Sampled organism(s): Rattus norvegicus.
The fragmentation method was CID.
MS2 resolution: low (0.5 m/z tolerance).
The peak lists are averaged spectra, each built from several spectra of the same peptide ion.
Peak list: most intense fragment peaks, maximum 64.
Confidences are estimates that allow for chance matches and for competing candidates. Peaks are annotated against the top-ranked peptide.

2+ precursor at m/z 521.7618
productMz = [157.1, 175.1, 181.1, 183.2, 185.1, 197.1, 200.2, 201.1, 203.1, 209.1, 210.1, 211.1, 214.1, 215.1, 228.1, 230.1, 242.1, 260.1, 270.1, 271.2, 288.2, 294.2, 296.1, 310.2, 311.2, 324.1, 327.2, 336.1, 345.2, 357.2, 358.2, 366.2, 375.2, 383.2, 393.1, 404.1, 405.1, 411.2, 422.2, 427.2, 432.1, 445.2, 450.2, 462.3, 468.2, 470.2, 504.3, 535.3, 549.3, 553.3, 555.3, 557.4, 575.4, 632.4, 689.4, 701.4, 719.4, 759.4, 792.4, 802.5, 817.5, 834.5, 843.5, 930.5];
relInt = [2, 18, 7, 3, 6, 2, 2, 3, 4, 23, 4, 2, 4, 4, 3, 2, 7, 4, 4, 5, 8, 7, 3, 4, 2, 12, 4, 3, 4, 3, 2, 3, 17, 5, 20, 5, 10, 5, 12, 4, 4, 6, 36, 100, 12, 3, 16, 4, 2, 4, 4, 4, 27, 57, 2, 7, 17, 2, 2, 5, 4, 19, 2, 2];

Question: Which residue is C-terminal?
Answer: Arginine, symbol R.

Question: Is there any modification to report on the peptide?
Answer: Affirmative: cyclisation to pyroglutamate on Q1.

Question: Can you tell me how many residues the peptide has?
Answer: The peptide is 10 residues long.

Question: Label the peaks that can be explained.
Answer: 462.3 is y4 | 632.4 is y6 | 450.2 is b5-H2O | 575.4 is y5 | 209.1 is b2 | 393.1 is b4-H2O | 834.5 is y8 | 175.1 is y1 | 719.4 is y7 | 375.2 is y3 | 324.1 is b3 | 468.2 is b5 | 288.2 is y2 | 181.1 is a2 | 701.4 is y7-H2O | 445.2 is y4-NH3 | 383.2 is a4 | 411.2 is b4 | 271.2 is y2-NH3 | 553.3 is a6 | 817.5 is y8-NH3 | 557.4 is y5-H2O | 296.1 is a3 | 357.2 is y3-H2O

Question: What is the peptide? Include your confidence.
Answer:
* Q(-17.03)PDSGISSIR, very strong, 99%

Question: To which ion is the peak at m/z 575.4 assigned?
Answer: That's y5 at m/z 575.4, in other words the last 5 residues (ISSIR), charge 1+.

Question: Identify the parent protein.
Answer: Dolichyl-diphosphooligosaccharide--protein glycosyltransferase subunit 1 (Rpn1, P07153), residues 267 to 276.

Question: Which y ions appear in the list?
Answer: y1, y2, y3, y4, y5, y6, y7 and y8.